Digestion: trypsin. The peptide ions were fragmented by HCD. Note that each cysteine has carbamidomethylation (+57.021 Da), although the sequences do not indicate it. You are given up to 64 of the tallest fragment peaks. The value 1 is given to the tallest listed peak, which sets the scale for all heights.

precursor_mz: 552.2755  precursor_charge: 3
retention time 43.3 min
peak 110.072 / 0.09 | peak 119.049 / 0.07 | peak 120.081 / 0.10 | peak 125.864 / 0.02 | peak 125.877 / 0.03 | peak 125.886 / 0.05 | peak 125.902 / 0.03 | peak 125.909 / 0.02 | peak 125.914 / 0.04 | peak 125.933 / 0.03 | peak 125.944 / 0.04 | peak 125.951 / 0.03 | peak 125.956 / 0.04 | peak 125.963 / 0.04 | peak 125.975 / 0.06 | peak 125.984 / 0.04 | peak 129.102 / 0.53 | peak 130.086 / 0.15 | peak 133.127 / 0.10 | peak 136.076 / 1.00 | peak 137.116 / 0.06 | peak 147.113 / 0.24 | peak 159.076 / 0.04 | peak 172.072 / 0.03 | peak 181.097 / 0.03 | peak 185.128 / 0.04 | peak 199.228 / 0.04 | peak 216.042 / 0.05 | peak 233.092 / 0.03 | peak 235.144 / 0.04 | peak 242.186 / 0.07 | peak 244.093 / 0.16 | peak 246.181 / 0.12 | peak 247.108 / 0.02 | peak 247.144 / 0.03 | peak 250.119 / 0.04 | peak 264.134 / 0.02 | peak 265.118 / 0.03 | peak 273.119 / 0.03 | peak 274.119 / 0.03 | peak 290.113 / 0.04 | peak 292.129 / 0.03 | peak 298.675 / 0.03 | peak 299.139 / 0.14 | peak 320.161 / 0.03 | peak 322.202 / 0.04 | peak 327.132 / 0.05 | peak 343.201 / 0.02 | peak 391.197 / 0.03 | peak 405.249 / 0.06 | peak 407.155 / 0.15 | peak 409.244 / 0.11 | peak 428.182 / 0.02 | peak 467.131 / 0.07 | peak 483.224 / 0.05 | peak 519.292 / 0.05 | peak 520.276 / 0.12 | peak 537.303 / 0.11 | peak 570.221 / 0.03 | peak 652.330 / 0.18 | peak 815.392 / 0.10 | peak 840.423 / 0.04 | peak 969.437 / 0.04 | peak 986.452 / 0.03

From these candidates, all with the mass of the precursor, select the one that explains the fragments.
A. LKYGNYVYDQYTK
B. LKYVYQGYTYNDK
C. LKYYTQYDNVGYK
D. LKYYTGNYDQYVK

Which one? D, LKYYTGNYDQYVK.

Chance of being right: 0.99
Peaks accounted for:
| m/z | ion |
|---|---|
| 136.076 | imm(Y) |
| 129.102 | y(1)-H2O |
| 147.113 | y(1) |
| 652.330 | y(5) |
| 244.093 | internal-DQ |
| 130.086 | y(1)-NH3 |
| 407.155 | internal-YDQ |
| 299.139 | internal-YY-CO |
| 246.181 | y(2) |
| 520.276 | y(4)-NH3 |
| 537.303 | y(4) |
| 409.244 | y(3) |
| 815.392 | y(6) |
| 242.186 | b(2) |
| 405.249 | b(3) |
| 519.292 | y(4)-H2O |
| 327.132 | internal-YY |
| 840.423 | b(7) |
| 159.076 | internal-TG |
| 969.437 | y(8)-NH3 |
| 986.452 | y(8) |
| 391.197 | internal-QYV |
| 172.072 | internal-GN |
| 273.119 | internal-TGN |
| 570.221 | internal-YDQY |
| 292.129 | internal-QY |
| 265.118 | internal-YT |
| 264.134 | internal-QY-CO |
| 428.182 | internal-YYT |
| 247.108 | internal-YT-H2O |